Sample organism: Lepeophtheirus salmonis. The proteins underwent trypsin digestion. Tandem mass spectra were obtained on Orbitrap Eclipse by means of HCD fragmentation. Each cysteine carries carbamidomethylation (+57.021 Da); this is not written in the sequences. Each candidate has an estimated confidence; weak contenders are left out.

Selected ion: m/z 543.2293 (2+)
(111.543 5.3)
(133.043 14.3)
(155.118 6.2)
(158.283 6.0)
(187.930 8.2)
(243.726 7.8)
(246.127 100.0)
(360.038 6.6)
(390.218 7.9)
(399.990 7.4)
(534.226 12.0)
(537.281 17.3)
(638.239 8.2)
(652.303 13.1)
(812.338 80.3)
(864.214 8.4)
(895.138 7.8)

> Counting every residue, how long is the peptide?
The peptide is 8 residues long.

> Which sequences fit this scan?
CICDFGWK
Chance of being right: 0.99
Also possible: -

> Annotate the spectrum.
a1	133.043
a2	246.127
y3	390.218
parent-H2O++	534.226
y4	537.281
y5	652.303
y6	812.338

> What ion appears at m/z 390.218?
Peak m/z 390.218 -> y3: the last 3 residues (GWK), charge 1+.

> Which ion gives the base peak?
That peak, m/z 246.127, is a2: the first 2 residues (CI), charge 1+, minus CO.

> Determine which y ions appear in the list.
y3, y4, y5 and y6.

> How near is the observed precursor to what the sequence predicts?
By calculation the m/z is 543.2308, which means an error of -2.7 ppm.